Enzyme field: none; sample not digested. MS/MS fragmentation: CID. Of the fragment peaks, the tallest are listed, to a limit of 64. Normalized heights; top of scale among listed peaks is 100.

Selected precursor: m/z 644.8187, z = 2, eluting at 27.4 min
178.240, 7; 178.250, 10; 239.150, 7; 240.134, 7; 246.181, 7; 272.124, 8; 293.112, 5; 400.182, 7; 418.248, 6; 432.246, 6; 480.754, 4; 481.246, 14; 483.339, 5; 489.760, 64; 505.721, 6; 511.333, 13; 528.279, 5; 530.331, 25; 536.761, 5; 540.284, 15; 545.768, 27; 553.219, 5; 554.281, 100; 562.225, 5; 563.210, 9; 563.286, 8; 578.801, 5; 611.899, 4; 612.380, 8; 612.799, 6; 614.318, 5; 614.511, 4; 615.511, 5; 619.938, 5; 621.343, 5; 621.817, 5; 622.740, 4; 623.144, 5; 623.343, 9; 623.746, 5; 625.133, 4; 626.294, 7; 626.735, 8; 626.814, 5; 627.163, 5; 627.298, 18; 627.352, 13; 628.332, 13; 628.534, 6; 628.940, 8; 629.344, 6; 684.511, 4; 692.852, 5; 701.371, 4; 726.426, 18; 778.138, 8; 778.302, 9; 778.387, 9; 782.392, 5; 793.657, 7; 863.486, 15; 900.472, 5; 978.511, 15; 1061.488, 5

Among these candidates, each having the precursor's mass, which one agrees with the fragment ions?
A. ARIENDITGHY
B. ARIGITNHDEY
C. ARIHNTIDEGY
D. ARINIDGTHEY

ARIGITNHDEY, option B. Looking at matched b and y ions, we get 2 for A, 11 for B, 2 for C and 4 for D.

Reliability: firm, 99%
Labelled peaks:
* 293.11 = y(2)-H2O
* 432.25 = b(8)^2
* 480.75 = b(9)-H2O^2
* 481.25 = b(9)-NH3^2
* 483.34 = a(5)
* 489.76 = b(9)^2
* 511.33 = b(5)
* 545.77 = b(10)-NH3^2
* 554.28 = b(10)^2
* 563.21 = y(4)
* 612.38 = b(6)
* 726.43 = b(7)
* 778.30 = y(6)
* 863.49 = b(8)
* 978.51 = b(9)
* 1061.49 = y(9)